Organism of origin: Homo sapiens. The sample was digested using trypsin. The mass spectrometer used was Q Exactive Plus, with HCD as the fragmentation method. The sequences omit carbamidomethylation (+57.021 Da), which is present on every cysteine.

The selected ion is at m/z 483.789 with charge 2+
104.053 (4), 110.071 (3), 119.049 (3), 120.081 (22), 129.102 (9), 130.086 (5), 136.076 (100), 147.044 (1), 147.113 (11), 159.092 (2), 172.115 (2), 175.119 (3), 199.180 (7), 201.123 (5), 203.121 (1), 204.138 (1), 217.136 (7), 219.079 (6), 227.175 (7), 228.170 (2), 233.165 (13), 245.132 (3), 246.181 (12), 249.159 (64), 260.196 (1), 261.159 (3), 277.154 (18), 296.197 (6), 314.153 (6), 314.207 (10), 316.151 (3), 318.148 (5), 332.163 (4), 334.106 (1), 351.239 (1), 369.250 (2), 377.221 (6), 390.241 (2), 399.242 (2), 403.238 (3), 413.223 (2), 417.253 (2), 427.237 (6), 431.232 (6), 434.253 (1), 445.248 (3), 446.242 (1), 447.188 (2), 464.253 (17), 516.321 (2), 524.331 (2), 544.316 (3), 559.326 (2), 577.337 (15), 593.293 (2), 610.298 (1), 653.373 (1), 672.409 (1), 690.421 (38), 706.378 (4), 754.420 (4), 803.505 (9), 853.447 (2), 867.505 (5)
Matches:
1) YLLLSMVK (prob. 99%)
Modifications: none; Calculated mass: 965.5620 Da; Matched intensity: 76%; Bond coverage: 7 of 7; Neutral mass: 965.563 Da
Assigned peaks:
mz,ion
104.053,imm(M)
129.102,y1-H2O
130.086,y1-NH3
136.076,imm(Y)
147.113,y1
199.180,int(LL-CO)
201.123,int(LS)
219.079,int(SM)
227.175,int(LL)
228.170,y2-H2O
246.181,y2
249.159,a2
277.154,b2
296.197,int(LLS-H2O)
314.153,int(LSM-H2O)
314.207,int(LLS)
318.148,int(SMV)
332.163,int(LSM)
377.221,y3
390.241,b3
431.232,int(LSMV)
445.248,int(LLSM)
446.242,y4-H2O
464.253,y4
559.326,y5-H2O
577.337,y5
672.409,y6-H2O
690.421,y6
803.505,y7